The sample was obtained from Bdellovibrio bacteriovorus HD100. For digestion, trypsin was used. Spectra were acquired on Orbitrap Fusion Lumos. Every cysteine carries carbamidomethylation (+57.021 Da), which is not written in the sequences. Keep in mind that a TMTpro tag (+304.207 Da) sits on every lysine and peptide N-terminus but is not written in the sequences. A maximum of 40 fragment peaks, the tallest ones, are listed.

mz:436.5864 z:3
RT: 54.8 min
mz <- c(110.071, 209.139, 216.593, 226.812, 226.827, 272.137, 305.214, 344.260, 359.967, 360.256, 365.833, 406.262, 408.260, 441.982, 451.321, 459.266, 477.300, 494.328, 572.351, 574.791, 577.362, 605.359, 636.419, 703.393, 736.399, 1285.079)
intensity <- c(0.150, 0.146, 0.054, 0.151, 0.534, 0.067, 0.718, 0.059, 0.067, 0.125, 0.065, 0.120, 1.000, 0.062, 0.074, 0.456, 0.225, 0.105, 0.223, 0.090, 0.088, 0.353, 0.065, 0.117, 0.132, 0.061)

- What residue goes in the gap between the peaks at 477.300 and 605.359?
  The gap comes to 128.059. The residue that fits is glutamine (Q), residue mass 128.059.

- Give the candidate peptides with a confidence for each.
  TAQMLGINR, 99%

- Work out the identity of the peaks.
    272.137 y2-17
  305.214 cleaved tag
  406.262 b1
  459.266 y4
  477.300 b2
  572.351 y5
  577.362 a3
  605.359 b3
  703.393 y6
  736.399 b4

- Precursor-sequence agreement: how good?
  The deviation from the calculated m/z of 436.5857 is +1.7 ppm.